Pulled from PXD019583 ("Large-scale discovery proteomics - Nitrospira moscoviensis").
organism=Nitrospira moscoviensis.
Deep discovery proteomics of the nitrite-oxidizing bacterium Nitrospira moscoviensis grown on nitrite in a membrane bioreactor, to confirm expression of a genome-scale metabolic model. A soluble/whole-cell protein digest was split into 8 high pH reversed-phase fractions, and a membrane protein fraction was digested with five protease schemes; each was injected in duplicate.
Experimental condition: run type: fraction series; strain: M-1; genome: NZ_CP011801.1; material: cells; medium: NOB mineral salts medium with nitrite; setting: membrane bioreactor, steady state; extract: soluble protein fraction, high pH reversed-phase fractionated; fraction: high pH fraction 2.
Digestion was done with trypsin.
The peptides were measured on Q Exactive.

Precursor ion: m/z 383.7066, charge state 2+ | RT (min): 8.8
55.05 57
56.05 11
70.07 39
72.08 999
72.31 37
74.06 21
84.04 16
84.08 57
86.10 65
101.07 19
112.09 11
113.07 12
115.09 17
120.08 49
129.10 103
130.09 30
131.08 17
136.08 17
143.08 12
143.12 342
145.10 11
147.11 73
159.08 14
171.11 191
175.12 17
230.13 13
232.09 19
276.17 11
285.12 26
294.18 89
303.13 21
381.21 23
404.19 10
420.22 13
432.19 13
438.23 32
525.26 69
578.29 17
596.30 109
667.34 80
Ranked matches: {"VAASGSFK": "99%"}
Modified residues: none | Calculated monoisotopic mass: 765.4021 Da | Bonds covered: 7 of 7 | Source protein: Putative RND efflux system, membrane fusion protein (NITMOv2_0021, A0A0K2G6B4) | Species: Nitrospira moscoviensis | Observed mass: 765.399 Da
Assigned peaks:
m/z 72.08: imm V
m/z 84.08: imm K-NH3
m/z 115.09: internal AA-CO
m/z 120.08: imm F
m/z 129.10: y1-H2O
m/z 130.09: y1-NH3
m/z 131.08: internal AS-CO
m/z 143.08: internal AA
m/z 143.12: a2
m/z 147.11: y1
m/z 159.08: internal AS
m/z 171.11: b2
m/z 232.09: internal SGS
m/z 276.17: y2-H2O
m/z 294.18: y2
m/z 303.13: internal ASGS
m/z 381.21: y3
m/z 420.22: y4-H2O
m/z 438.23: y4
m/z 525.26: y5
m/z 578.29: y6-H2O
m/z 596.30: y6
m/z 667.34: y7